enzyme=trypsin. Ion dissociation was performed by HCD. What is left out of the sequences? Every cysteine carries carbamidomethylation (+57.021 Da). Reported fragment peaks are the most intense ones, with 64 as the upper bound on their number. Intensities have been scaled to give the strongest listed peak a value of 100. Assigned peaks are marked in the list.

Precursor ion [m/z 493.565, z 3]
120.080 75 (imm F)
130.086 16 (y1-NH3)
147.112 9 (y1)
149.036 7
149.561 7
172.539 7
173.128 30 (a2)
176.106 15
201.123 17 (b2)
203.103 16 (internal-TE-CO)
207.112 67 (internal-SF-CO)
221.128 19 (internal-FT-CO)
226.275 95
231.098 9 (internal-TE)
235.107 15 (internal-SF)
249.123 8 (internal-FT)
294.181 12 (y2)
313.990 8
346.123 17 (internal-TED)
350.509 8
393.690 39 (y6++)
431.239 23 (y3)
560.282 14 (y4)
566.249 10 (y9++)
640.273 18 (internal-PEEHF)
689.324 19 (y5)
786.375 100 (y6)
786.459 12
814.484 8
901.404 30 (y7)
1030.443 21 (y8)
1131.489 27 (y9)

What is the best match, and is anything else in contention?
ISFTEDPEEHFK
Probability: 99%
Also possible: none close

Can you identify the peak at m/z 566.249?
Assignment for m/z 566.249: y9++, i.e. the last 9 residues (TEDPEEHFK), charge 2+.

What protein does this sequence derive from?
Clathrin heavy chain (CHLRE_02g101400v5, A0A2K3E2B8, Chlamydomonas reinhardtii), residues 730 to 741.